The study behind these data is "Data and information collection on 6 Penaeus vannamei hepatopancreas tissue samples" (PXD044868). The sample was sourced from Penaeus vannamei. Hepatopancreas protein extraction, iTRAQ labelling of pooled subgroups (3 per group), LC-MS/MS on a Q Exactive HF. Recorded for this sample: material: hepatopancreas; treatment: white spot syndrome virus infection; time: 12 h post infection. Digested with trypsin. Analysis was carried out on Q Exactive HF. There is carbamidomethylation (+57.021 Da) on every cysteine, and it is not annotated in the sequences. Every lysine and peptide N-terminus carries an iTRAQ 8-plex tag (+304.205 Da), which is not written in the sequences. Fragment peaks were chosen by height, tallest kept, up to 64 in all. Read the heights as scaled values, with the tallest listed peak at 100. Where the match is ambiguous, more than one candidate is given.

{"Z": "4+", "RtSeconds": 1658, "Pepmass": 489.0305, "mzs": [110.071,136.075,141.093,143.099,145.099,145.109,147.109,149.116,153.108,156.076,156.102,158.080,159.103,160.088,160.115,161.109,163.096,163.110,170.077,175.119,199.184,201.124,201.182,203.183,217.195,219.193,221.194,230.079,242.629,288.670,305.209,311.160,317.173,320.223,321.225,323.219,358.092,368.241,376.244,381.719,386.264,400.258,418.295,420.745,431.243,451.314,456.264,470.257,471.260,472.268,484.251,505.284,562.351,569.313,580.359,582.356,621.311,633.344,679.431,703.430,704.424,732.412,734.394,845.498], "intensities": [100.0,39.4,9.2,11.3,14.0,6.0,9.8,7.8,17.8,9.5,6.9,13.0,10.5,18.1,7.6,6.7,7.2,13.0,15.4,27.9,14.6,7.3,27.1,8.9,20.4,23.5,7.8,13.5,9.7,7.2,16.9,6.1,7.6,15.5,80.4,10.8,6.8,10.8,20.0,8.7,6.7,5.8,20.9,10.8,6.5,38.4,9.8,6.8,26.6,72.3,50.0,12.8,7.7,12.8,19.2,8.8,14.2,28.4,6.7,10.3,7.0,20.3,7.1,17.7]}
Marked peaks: immonium H (110.071), y1 (451.314), b1 (418.295), y2 (580.359), b8 2+ (569.313), b5 2+ (420.745), b4 (703.430), b6 2+ (456.264), y2-H2O (562.351), y3 (679.431)
Putative peptide: LIGDHAPEHVEK (prob. 99%)
Calculated monoisotopic mass: 1952.0941 Da; Intensity explained: 21%; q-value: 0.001; Species: Penaeus vannamei; Observed mass: 1952.093 Da; Stretches of unproven order: I2-D4, P7-E8